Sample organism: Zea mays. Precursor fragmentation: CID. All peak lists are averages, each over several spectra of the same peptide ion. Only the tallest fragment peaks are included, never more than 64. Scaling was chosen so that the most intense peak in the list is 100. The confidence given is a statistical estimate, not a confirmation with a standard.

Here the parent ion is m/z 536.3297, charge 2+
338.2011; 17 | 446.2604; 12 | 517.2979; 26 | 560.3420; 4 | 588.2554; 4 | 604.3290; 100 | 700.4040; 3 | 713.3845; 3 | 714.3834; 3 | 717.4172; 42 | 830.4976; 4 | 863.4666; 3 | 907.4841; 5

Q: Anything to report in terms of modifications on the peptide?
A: No reportable modification.

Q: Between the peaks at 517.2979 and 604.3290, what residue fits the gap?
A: The two peaks differ by 87.0311; this matches serine (S), residue mass 87.0320.

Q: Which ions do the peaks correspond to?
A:
mz,ion
446.2604,y4
517.2979,y5
604.3290,y6
717.4172,y7
830.4976,y8
700.4040,y7-NH3
338.2011,b3-NH3

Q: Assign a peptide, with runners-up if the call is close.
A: QILLSAISAR (confidence 0.99)

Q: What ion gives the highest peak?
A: For m/z 604.3290, the assignment is y6: the last 6 residues (SAISAR), charge 1+.